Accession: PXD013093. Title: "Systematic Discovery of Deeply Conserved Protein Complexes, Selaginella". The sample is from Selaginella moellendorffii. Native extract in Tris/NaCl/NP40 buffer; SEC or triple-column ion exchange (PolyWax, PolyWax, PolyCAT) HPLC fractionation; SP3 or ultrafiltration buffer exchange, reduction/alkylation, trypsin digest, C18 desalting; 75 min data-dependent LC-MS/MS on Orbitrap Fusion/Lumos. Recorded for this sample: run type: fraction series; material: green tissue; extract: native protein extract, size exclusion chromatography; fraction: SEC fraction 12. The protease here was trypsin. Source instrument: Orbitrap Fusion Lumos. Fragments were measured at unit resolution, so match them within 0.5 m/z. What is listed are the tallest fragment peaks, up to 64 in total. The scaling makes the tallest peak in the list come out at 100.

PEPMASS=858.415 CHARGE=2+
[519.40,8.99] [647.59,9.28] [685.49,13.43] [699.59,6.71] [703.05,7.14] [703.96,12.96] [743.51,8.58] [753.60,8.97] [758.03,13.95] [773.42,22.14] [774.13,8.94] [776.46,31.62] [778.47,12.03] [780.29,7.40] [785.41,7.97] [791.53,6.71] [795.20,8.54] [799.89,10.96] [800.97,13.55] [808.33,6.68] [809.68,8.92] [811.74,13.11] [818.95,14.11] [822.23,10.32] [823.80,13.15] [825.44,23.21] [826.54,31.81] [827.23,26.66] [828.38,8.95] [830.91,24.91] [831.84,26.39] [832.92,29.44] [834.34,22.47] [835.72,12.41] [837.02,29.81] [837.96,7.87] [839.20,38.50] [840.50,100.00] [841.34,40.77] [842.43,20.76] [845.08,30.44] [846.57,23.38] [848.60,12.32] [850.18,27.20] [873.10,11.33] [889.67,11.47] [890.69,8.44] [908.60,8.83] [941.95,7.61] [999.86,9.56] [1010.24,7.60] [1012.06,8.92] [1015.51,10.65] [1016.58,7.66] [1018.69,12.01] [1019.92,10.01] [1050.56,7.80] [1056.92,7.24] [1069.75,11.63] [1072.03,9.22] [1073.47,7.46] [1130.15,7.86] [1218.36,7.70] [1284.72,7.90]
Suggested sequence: ALEEQQQLEQSGEAR, probable
Modified residues: none; Theoretical neutral mass: 1714.8122 Da; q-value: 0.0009; Organism: Selaginella moellendorffii; Residues whose order the peaks leave open: A1-Q7, E9-Q10, G12-R15
Peak assignments: 519.40 y5+, 776.46 y7+, 827.23 b7+, 1284.72 b11+, 828.38 b7+ iso1